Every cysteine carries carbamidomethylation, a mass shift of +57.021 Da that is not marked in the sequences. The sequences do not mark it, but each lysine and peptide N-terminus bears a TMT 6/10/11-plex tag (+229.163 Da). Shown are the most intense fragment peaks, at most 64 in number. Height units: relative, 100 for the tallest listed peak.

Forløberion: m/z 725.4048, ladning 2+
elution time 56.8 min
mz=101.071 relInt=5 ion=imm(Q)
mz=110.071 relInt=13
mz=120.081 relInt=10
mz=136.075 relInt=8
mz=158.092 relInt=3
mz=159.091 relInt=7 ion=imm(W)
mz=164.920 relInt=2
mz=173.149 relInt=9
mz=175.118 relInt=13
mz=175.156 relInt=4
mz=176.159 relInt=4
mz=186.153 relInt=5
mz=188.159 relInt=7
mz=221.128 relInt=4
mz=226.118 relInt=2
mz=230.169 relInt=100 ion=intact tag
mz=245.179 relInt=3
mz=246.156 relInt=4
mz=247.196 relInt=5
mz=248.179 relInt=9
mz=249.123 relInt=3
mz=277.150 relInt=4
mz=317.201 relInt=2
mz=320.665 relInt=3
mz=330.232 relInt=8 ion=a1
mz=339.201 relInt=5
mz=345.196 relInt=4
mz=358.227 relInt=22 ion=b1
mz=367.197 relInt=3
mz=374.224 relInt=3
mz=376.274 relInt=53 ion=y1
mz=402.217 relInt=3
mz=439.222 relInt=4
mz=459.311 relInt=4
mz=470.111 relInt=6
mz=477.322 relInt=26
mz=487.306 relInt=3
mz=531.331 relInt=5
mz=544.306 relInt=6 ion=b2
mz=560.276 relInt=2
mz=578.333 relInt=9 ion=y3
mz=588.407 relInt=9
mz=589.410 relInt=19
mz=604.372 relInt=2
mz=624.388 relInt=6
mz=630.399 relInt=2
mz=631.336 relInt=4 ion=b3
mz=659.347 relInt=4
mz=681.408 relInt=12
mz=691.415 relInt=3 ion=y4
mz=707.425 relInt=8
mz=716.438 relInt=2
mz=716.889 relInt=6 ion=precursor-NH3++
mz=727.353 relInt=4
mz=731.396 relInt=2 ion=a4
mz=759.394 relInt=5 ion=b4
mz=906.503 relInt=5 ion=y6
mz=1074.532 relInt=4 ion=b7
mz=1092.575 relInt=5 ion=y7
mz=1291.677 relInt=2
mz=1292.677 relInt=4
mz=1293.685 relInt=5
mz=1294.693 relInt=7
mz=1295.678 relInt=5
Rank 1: QWSQLSDK
Confidence: secure
Formula: C59[13C]8H106N14[15N]2O19 | Calculated monoisotopic mass: 1448.8029 Da | Matched intensity: 47% | Source protein: Nucleolar transcription factor 1 (Ubtf, P25976) | Position in protein: 233-240 | Protein's organism: Mus musculus | Precursor neutral mass: 1448.795 Da

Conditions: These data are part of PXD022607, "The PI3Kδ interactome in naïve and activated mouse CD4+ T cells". Material from Mus musculus was analysed. Sample details: material: CD4+ T cell blasts; extract: streptavidin affinity purification; mixed: p110δ-AviTag vs control pull-down, unstimulated vs TCR-stimulated. Digestion of the proteins employed trypsin. These are HCD spectra acquired on Q Exactive Plus.